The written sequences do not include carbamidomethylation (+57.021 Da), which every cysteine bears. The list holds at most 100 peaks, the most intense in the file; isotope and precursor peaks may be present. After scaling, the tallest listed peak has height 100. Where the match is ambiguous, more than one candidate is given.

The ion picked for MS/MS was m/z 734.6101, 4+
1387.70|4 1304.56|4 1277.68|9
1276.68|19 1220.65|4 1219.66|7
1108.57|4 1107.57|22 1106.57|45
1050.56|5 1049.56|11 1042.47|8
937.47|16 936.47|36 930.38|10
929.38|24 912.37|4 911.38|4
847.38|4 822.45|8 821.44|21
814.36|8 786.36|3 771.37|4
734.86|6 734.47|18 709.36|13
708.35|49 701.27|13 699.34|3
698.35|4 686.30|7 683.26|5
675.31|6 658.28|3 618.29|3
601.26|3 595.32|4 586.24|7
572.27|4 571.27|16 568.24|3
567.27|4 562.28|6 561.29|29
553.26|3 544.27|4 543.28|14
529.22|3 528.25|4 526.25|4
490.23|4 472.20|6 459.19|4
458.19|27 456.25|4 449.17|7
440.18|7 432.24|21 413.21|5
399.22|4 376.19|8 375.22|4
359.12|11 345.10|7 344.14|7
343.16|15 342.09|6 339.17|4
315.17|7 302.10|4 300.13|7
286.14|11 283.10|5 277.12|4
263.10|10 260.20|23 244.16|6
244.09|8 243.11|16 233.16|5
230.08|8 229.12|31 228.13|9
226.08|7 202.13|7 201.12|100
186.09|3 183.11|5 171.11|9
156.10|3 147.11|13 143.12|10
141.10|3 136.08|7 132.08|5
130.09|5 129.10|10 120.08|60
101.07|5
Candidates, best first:
1. DIDGGIDQDIFDINQGLGLDLFEGDIK - almost certain
Modifications: none
Calculated monoisotopic mass: 2934.4135 Da
Precursor mass error: -0.7 ppm
Matched intensity: 82%
Backbone bonds with an ion: 21 of 26
Order taken from the database: D1-I2, F11-D12, I13-Q15
Peak identities:
* 201.12 = a2
* 120.08 = F immonium
* 708.35 = y6
* 1106.57 = y10
* 936.47 = y8
* 229.12 = b2
* 561.29 = y5
* 458.19 = b5
* 929.38 = b9
* 260.20 = y2
* 1107.57 = y10 iso1
* 432.24 = y4
* 821.44 = y7
* 1276.68 = y12
* 571.27 = b6
* 243.11 = internal-NQ
* 937.47 = y8 iso1
* 343.16 = internal-DIN
* 543.28 = y5-H2O
* 709.36 = y6 iso1
* 147.11 = y1
* 359.12 = internal-DQD
* 286.14 = internal-IDG
* 1049.56 = y9
* 143.12 = internal-GI-CO
* 129.10 = y1-H2O
* 930.38 = b9 iso1
* 263.10 = internal-FD
* 1277.68 = y12 iso1
* 228.13 = internal-IN
* 171.11 = internal-GI
* 822.45 = y7 iso1
* 1042.47 = b10
* 814.36 = b8
* 244.09 = internal-DQ
* 376.19 = internal-DIF
* 230.08 = internal-DGG
* 344.14 = b3
* 440.18 = b5-H2O
* 202.13 = a2 iso1
* 449.17 = internal-FEGD
* 1219.66 = y11
* 686.30 = b7
* 300.13 = internal-NQG
* 472.20 = internal-IDQD
* 101.07 = Q immonium
* 130.09 = y1-NH3
* 413.21 = internal-INQG
* 1050.56 = y9 iso1
* 375.22 = y3
* 1108.57 = y10 iso2
* 911.38 = b9-H2O
* 302.10 = internal-EGD
* 490.23 = internal-FDIN
* 572.27 = b6 iso1
* 399.22 = internal-LGLD
* 1304.56 = b12
* 277.12 = internal-FE
* 1387.70 = y13-NH3
* 459.19 = b5 iso1
* 553.26 = b6-H2O
* 786.36 = a8
* 186.09 = internal-QG

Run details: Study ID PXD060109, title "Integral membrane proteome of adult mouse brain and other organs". The sample analysed here came from Mus musculus. Recorded for this sample: genotype: wild type; material: kidney; extract: integral membrane fraction (carbonate-extracted); time: adult. Protease: trypsin.